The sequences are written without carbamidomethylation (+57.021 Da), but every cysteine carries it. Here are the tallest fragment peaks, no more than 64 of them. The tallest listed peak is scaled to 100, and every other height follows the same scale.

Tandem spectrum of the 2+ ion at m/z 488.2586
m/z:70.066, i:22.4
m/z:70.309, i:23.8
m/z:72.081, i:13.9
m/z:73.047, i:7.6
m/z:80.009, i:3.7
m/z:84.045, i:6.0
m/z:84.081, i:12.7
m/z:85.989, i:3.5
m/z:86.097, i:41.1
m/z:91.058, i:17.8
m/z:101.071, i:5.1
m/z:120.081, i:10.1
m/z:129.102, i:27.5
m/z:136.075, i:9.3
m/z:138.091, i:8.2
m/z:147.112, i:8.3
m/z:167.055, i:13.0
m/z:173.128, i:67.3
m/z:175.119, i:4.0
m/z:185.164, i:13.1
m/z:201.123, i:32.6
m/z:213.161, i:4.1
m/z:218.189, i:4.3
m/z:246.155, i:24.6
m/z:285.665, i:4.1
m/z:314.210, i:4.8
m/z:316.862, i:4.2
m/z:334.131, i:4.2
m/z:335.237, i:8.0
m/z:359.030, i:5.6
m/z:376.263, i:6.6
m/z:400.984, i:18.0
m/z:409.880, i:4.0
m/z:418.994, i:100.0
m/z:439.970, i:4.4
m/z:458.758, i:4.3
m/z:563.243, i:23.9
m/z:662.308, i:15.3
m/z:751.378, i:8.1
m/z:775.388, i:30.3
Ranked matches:
- TVIVSDDAR - 0.99
PTMs: none | Molecular formula: C40H70N12O16 | Theoretical neutral mass: 974.5033 Da | Backbone bonds with an ion: 5 of 8 | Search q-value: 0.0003 | Protein: Candidate alpha-glucosidase Glycoside hydrolase family 97 (Fjoh_4429, A5FBI0) | Position in protein: 268-276 | Protein's organism: Flavobacterium johnsoniae | Order not fixed by the main ion series: T1-V2, S5-D7
Matched peaks:
m/z 175.12: y1
m/z 246.16: y2
m/z 563.24: y5
m/z 662.31: y6
m/z 775.39: y7
m/z 201.12: b2
m/z 314.21: b3
m/z 173.13: a2
m/z 185.16: internal-VI-CO
m/z 213.16: internal-VI
m/z 72.08: immonium V
m/z 86.10: immonium L/I

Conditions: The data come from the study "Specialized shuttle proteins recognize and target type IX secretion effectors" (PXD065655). The sample material stems from Flavobacterium johnsoniae. The sample: strain: CJ1827 (streptomycin-resistant derivative of ATCC 17061); material: cell lysate; medium: Casitone Yeast Extract (CYE); extract: anti-GFP co-immunoprecipitation after DSSO cross-linking. Proteins were proteolysed with trypsin. Source instrument: Q Exactive Plus. Multiply charged fragments may be listed at their singly charged m/z, since the data were charge-deconvoluted.